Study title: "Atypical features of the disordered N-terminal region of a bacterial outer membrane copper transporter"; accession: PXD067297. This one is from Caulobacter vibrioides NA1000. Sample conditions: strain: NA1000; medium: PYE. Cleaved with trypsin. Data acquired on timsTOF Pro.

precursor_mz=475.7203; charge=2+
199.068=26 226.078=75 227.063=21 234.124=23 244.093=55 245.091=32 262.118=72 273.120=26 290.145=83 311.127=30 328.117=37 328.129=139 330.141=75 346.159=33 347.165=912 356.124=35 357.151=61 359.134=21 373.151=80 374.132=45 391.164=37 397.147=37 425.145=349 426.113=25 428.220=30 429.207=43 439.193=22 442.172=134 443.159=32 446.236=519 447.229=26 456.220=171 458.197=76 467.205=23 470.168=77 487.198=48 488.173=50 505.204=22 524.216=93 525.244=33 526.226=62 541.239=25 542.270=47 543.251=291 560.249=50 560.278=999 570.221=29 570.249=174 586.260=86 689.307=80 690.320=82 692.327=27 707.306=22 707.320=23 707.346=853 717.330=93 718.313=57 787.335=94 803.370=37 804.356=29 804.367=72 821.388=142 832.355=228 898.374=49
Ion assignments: 290.145 (y2 +DR), 347.165 (y3 +G), 446.236 (y4 +V), 560.278 (y5 +N), 707.346 (y6 +F), 821.388 (y7 +N), 244.093 (b2 +EN), 391.164 (b3 +F), 505.204 (b4 +N), 273.120 (y2-NH3), 330.141 (y3-NH3), 428.220 (y4-H2O), 429.207 (y4-NH3), 542.270 (y5-H2O), 543.251 (y5-NH3), 690.320 (y6-NH3), 804.367 (y7-NH3), 373.151 (b3-H2O), 374.132 (b3-NH3), 487.198 (b4-H2O), 488.173 (b4-NH3), 586.260 (b5-H2O), 467.205 (p-NH3 2+), 234.124 (internal NF-CO), 262.118 (internal NF)
Candidates: {"ENFNVGDR": "99%"}
PTMs: none
Molecular formula: C39H59N13O15
Calculated monoisotopic mass: 949.4254 Da
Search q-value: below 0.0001
Protein's organism: Caulobacter vibrioides
Observed mass: 949.426 Da
Order not fixed by the main ion series: D7-R8